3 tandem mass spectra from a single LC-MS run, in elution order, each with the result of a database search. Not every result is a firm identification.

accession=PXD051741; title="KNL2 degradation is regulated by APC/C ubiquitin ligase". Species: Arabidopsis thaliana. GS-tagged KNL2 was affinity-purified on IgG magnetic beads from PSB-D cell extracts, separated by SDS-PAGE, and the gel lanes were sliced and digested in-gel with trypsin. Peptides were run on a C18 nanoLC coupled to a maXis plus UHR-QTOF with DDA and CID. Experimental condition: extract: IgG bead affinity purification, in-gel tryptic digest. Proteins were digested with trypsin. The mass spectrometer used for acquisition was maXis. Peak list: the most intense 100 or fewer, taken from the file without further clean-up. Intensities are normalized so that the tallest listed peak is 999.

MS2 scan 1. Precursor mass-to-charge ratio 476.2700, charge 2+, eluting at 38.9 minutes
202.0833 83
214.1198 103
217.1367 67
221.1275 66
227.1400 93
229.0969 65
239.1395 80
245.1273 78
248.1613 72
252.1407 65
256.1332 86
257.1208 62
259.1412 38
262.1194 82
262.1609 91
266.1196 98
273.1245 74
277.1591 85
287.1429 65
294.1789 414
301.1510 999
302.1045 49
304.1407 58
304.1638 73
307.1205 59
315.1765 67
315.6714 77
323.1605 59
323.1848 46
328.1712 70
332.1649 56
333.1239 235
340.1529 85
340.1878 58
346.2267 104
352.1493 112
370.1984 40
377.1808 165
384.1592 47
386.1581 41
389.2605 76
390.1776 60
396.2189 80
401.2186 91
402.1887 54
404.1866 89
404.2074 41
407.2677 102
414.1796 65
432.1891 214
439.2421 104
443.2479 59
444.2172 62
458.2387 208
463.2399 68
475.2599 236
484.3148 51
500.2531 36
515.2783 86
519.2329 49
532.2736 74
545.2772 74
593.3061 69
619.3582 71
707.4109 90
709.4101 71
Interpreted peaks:
mz,ion
294.1789,y2
407.2677,y3
707.4109,y6
277.1591,y2-NH3
545.2772,b5
217.1367,a2
332.1649,b3
Proposed sequence: LMSNVIFK [highly likely, 95%]
Calculated monoisotopic mass: 950.5259 Da
Bonds covered: 4 of 7
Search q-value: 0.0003
Neutral mass: 950.525 Da

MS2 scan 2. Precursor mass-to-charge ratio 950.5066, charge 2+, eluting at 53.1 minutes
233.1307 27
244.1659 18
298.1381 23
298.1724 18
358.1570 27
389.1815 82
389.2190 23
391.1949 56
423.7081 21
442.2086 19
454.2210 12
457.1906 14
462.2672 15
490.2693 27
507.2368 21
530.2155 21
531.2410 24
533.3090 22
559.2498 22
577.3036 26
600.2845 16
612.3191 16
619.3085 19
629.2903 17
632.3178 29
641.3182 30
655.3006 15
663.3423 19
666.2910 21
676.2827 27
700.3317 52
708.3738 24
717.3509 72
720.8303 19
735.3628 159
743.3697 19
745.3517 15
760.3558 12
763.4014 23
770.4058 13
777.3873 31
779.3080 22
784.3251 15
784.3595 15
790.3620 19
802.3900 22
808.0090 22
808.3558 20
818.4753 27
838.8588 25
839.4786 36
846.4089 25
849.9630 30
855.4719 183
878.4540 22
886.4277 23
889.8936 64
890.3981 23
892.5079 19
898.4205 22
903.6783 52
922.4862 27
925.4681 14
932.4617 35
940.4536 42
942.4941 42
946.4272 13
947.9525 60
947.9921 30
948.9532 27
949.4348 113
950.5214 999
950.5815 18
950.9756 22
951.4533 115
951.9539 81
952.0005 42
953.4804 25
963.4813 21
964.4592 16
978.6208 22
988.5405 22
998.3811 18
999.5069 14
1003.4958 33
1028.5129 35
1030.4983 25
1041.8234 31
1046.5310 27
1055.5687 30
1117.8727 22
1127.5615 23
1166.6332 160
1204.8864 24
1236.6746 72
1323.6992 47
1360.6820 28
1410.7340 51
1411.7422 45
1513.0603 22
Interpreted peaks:
mz,ion
855.4719,y7
735.3628,b7
1236.6746,y11
717.3509,b7-H2O
391.1949,b3
1410.7340,y13
1323.6992,y12
1411.7422,y13 13C
1028.5129,b10-NH3
490.2693,b4
577.3036,b5
244.1659,y2
462.2672,a4
Proposed sequence: LYNVSSAPNVPTWLNPK [highly likely, 90%]
Calculated monoisotopic mass: 1898.9890 Da
Bonds covered: 7 of 16
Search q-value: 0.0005
Neutral mass: 1898.999 Da

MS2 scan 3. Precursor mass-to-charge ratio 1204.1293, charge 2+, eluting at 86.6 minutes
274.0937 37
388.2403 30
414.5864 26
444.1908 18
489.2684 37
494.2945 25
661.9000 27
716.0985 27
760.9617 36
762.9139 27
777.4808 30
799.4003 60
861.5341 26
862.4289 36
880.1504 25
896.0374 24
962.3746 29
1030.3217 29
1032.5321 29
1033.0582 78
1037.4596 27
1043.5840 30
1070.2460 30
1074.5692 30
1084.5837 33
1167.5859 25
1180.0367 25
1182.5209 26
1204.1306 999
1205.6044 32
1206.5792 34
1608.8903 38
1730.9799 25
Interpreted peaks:
mz,ion
1204.1306,prec(2+)
799.4003,b9
1608.8903,y14
777.4808,y7
494.2945,y4
Proposed sequence: GQSAPLSSAPFFPEVDGLLSLFK [about even, 60%] or anything else [about even, 40%]
Neutral mass: 2406.244 Da